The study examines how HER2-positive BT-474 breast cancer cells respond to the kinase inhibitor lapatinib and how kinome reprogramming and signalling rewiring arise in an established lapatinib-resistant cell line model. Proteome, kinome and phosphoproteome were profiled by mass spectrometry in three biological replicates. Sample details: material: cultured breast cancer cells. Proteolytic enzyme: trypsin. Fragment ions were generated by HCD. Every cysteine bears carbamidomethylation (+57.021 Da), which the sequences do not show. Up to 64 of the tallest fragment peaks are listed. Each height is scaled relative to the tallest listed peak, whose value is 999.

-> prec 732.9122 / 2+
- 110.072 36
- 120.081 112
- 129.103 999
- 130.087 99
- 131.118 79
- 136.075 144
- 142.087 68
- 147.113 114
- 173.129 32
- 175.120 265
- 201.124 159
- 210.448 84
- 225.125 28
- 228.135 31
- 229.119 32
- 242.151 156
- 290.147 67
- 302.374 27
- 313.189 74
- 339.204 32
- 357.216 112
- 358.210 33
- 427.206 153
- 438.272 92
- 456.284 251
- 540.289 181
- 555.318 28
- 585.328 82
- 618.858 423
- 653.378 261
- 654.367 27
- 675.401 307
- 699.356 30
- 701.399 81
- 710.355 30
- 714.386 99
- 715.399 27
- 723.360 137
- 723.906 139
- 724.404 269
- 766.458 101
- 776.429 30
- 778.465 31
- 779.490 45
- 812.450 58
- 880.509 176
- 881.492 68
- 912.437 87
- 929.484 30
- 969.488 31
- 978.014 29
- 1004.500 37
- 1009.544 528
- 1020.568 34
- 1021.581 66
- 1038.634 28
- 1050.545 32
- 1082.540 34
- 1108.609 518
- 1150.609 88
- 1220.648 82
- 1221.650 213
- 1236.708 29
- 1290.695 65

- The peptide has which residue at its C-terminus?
  Arginine, R.

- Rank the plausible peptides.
  DLKVENILLHDR (99%)

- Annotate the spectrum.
  immonium H = 110.072, y1 = 175.120, a2 = 201.124, internal-NI = 228.135, b2 = 229.119, y2 = 290.147, b3-H2O = 339.204, b3 = 357.216, y3 = 427.206, b4-H2O = 438.272, b4 = 456.284, y4 = 540.289, b5 = 585.328, y10++ = 618.858, y5 = 653.378, y11++ = 675.401, precursor-H2O++ = 723.906, precursor-NH3++ = 724.404, y6 = 766.458, b7 = 812.450, y7 = 880.509, y8 = 1009.544, b9-NH3 = 1021.581, b9 = 1038.634, y9 = 1108.609, y10 = 1236.708, b11 = 1290.695

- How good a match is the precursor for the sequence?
  Calculated m/z 732.9121 implies an error of +0.2 ppm.

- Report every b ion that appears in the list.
  b2, b3, b4, b5, b7, b9 and b11.